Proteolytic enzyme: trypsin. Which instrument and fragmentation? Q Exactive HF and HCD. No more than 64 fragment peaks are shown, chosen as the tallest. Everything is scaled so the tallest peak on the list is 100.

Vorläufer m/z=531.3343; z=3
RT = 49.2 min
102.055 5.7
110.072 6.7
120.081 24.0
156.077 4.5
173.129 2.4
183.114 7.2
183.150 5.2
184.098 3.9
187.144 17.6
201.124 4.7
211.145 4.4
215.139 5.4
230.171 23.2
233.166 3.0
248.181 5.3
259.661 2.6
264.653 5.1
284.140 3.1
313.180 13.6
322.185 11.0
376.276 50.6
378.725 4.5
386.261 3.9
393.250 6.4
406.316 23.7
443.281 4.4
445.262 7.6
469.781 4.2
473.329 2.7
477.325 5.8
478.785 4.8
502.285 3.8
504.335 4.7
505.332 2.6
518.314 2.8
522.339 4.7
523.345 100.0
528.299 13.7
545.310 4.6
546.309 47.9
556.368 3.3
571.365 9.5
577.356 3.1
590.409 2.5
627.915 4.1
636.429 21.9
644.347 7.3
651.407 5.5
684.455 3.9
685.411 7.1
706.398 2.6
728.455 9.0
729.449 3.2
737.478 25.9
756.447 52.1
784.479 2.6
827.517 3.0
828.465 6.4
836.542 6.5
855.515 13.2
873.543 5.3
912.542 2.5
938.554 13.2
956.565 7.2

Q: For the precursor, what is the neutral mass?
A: 1590.981 Da, i.e. (m/z − 1.00728) × 3.

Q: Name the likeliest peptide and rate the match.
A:
1) (tmt)-SQTPLVTLFK(tmt) [0.99]

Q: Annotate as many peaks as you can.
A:
120.081,imm. F
173.129,VT-CO internal
183.114,VT-H2O internal
183.150,PL-CO internal
187.144,TL-CO internal
201.124,VT internal
211.145,PL internal
215.139,TL internal
230.171,whole tag
376.276,y1
445.262,b2
505.332,y2-H2O
518.314,a3
523.345,y2
528.299,b3-H2O
546.309,b3
636.429,y3
728.455,a5
737.478,y4
756.447,b5
827.517,a6
836.542,y5
855.515,b6
938.554,b7-H2O
956.565,b7

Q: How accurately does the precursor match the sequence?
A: Taking 531.3323 as the calculated m/z, the error equals +3.8 ppm.

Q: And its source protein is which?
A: Pro-opiomelanocortin (Pomc, P01194), residues 214 to 223.

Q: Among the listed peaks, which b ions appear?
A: b2, b3, b5, b6 and b7.

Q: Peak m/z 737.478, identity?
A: The signal at m/z 737.478 corresponds to y4, namely the last 4 residues (TLFK), charge 1+.